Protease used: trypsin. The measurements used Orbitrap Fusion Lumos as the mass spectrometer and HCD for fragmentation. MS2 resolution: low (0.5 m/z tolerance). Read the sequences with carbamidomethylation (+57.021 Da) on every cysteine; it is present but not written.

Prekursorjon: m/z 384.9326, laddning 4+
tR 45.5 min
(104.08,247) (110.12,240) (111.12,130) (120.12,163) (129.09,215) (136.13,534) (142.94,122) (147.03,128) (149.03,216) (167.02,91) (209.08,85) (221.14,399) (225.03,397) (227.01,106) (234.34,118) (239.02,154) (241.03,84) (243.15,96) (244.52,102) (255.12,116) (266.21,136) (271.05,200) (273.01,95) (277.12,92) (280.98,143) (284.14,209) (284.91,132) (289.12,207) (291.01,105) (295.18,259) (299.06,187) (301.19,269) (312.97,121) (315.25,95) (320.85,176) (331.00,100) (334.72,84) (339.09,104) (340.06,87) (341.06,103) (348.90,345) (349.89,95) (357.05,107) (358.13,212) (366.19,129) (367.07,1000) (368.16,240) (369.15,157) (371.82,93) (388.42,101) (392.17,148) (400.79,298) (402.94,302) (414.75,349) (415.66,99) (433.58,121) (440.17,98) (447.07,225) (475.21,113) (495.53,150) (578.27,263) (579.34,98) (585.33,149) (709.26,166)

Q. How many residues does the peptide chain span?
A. 12 residues long.

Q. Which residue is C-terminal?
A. It is lysine (K).

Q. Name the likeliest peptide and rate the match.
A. NKDHYGIMMYHK 0.99

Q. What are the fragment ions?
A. imm. M at 104.08, imm. H at 110.12, y1-H2O at 129.09, imm. Y at 136.13, y1 at 147.03, b2-H2O at 225.03, b2 at 243.15, y2 at 284.14, b3 or b6^2 at 358.13, b7^2 at 414.75, y7^2 at 440.17, y4 at 578.27, y4 M+1 at 579.34, y5 at 709.26

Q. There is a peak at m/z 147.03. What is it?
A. Ion: y1. m/z: 147.03. Corresponds to the last residue (K), charge 1+.

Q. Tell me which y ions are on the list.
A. y1, y2, y4, y5 and y7.

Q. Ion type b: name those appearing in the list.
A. b2 and b7.

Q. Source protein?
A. MORC family CW-type zinc finger protein 3 (Morc3, F7BJB9), residues 309 to 320.